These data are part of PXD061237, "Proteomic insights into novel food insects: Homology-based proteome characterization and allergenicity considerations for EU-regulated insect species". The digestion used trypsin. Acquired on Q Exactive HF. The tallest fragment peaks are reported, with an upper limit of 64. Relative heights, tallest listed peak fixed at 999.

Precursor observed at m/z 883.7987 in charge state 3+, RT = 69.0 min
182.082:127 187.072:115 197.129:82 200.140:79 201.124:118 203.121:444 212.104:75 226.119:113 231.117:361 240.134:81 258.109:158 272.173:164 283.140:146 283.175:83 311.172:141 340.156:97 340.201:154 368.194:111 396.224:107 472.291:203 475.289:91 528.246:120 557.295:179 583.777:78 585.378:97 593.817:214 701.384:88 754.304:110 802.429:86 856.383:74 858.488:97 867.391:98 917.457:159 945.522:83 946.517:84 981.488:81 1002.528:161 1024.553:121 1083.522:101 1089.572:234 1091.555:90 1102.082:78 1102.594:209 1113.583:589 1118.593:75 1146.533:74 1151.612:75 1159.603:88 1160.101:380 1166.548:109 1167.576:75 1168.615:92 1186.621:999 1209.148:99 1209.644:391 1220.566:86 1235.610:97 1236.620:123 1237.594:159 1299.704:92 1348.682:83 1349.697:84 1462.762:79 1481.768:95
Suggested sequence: VMVDGVELLEGAILPSGSSWLSLPR plus an aluminium ion in place of three protons (+23.958 Da), site not determined (90%)
From protein: Vitellogenin A (VgA, A0A1L5LBJ0)
Position in protein: 1098-1122
Neutral mass: 2648.374 Da
Ion assignments:
182.082 127 ?
187.072 115 ?
197.129 82 ?
200.140 79 ?
201.124 118 ?
203.121 444 a2
212.104 75 ?
226.119 113 ?
231.117 361 b2
240.134 81 ?
258.109 158 internal EGA
272.173 164 y2
283.140 146 ?
283.175 83 ?
311.172 141 ?
340.156 97 ?
340.201 154 ?
368.194 111 ?
396.224 107 ?
472.291 203 y4
475.289 91 ?
528.246 120 ?
557.295 179 ?
583.777 78 ?
585.378 97 y5
593.817 214 y11++
701.384 88 ?
754.304 110 b7
802.429 86 ?
856.383 74 ?
858.488 97 y7
867.391 98 b8
917.457 159 ?
945.522 83 y8
946.517 84 y8 M+1
981.488 81 ?
1002.528 161 y9
1024.553 121 ?
1083.522 101 ?
1089.572 234 y10
1091.555 90 ?
1102.082 78 ?
1102.594 209 ?
1113.583 589 ?
1118.593 75 ?
1146.533 74 ?
1151.612 75 ?
1159.603 88 ?
1160.101 380 ?
1166.548 109 b11
1167.576 75 ?
1168.615 92 y11-H2O
1186.621 999 y11
1209.148 99 ?
1209.644 391 ?
1220.566 86 ?
1235.610 97 ?
1236.620 123 ?
1237.594 159 b12
1299.704 92 y12
1348.682 83 ?
1349.697 84 ?
1462.762 79 ?
1481.768 95 ?